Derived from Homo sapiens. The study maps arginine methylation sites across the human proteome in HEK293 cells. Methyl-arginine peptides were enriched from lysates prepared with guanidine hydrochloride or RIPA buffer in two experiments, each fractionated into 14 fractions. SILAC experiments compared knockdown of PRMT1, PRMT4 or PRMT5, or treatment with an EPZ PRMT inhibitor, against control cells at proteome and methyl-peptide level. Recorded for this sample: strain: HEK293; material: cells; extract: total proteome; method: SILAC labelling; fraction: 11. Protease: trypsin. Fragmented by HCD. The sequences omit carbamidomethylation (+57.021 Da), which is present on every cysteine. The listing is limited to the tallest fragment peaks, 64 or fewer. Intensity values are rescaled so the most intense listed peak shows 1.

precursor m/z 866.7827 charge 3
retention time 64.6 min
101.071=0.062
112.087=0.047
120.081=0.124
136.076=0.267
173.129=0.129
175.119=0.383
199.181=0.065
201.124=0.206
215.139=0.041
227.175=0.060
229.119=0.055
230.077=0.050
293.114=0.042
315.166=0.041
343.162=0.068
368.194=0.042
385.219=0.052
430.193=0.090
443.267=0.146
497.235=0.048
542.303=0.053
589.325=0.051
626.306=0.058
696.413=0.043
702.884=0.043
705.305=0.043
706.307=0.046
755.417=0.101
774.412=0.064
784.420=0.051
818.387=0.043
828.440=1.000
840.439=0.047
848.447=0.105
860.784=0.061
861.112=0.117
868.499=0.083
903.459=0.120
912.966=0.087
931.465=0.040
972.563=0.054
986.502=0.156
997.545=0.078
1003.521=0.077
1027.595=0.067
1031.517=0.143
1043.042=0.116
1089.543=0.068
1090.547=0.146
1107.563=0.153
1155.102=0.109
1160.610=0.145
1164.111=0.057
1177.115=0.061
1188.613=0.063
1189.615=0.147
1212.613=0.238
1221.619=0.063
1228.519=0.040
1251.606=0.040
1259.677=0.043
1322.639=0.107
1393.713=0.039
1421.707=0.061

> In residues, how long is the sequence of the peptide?
The peptide is 21 residues long.

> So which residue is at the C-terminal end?
Arginine [R].

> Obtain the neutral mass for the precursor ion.
With 1.00728 as the proton mass, (m/z − 1.00728) × 3 = 2597.326 Da.

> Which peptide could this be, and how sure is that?
* DLRELFEQYGAVYEINVLRDR	99%

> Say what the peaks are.
  101.071 immonium Q
  112.087 immonium R-NH3
  120.081 immonium F
  136.076 immonium Y
  175.119 y1+
  201.124 a2+
  229.119 b2+
  293.114 int(YE)
  368.194 b3-NH3+
  385.219 b3+
  443.267 y7++
  497.235 b4-NH3+
  542.303 y4-NH3+
  589.325 y9++
  626.306 b10++
  702.884 y12++
  755.417 y6-NH3+
  774.412 b6+
  784.420 y13++
  828.440 y20+++
  848.447 y14++
  860.784 prec-H2O+++
  861.112 prec-NH3+++
  868.499 y7-NH3+
  903.459 b7+
  912.966 y15++
  986.502 y16++
  997.545 y8-NH3+
  1003.521 a8+
  1031.517 b8+
  1043.042 y17++
  1107.563 y18++
  1155.102 b19++
  1160.610 y9-NH3+
  1212.613 b20++
  1251.606 b10+
  1259.677 y10-NH3+
  1322.639 b11+
  1393.713 a12+
  1421.707 b12+